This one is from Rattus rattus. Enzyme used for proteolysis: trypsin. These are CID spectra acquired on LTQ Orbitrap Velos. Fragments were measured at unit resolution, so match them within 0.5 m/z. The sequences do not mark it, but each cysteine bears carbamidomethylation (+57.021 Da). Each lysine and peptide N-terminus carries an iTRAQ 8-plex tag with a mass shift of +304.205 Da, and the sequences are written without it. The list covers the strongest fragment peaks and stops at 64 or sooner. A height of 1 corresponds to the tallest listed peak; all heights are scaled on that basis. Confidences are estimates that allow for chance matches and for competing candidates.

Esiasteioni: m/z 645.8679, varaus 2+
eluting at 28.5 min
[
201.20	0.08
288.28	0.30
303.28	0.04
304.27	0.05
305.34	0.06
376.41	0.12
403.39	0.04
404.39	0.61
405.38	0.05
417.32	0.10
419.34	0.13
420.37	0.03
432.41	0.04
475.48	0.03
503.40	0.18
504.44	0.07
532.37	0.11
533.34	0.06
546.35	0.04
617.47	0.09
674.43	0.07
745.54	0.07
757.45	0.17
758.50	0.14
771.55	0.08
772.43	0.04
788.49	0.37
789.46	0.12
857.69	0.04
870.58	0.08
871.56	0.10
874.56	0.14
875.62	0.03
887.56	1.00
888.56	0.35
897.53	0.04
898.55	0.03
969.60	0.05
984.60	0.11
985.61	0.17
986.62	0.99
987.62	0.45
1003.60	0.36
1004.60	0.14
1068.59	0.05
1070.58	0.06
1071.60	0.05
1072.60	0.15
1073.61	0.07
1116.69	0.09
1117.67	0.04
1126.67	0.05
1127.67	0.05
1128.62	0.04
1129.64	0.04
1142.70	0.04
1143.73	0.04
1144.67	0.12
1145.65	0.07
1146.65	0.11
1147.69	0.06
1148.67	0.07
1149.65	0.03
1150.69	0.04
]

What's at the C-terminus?
R, arginine.

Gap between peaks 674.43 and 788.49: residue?
The residue mass of asparagine (N) is 114.04, which matches the gap of 114.06.

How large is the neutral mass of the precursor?
1289.721 Da; that is (m/z − 1.00728) times 2.

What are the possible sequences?
VVNQEELR [0.99]

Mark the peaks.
{"y2": 288.28, "a1": 376.41, "b1": 404.39, "b1 M+1": 405.38, "y3": 417.32, "a2": 475.48, "b2": 503.40, "b2 M+1": 504.44, "y4": 546.35, "b3": 617.47, "y5": 674.43, "b4": 745.54, "y6": 788.49, "y6 M+1": 789.46, "b5-NH3": 857.69, "y7-NH3": 870.58, "b5": 874.56, "b5 M+1": 875.62, "y7": 887.56, "y7 M+1": 888.56, "b6-H2O": 985.61, "b6-NH3": 986.62, "b6-NH3 M+1": 987.62, "b6": 1003.60, "b6 M+1": 1004.60, "b7": 1116.69, "b7 M+1": 1117.67}

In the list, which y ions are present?
y2, y3, y4, y5, y6 and y7.